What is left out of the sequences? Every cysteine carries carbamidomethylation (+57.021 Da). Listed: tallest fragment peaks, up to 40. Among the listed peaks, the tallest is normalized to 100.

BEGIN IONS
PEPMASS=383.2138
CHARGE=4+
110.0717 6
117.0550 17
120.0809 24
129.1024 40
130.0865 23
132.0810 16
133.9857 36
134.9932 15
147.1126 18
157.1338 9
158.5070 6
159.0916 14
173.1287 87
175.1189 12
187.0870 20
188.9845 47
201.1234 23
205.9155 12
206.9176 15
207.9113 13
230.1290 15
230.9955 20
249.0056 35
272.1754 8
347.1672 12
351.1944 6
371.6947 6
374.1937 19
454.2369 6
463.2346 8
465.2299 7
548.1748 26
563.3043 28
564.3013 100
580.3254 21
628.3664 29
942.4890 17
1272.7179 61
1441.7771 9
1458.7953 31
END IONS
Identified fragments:
y1	147.1126
y6	628.3664
y10++	580.3254
y11	1272.7179
y12	1458.7953
y1-H2O	129.1024
y1-NH3	130.0865
y2-NH3	201.1234
y12-NH3	1441.7771
a2	230.1290
immonium H	110.0717
immonium W	159.0916
Proposed sequence: AWLTHRHPEALAK (probable, 90%)
Mods: none
Mass error: -0.1 ppm
Matched intensity: 32%
Taxon: Escherichia coli
Order not shown by the fragments: T4-H7, P8-A12

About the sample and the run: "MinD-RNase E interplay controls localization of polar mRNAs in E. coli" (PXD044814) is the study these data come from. The sample material stems from Escherichia coli. Minicells purified and lysed; anti-GFP pull-down of MS2-GFP-bound mRNA-protein complexes; on-bead trypsin digestion, C18 stage tips; nano-UPLC (Easy-nLC1000) 240-min gradient on Q Exactive Plus, HCD; MaxQuant/Perseus analysis. Recorded for this sample: strain: chi1488 (minicell-producing); material: minicells (cell poles); extract: anti-GFP pull-down of MS2-GFP-bound RNA, on-bead tryptic digest. Digest: trypsin. The instrument used was Q Exactive Plus. Where isotope peaks gave a fragment's charge, it was converted to its singly charged m/z.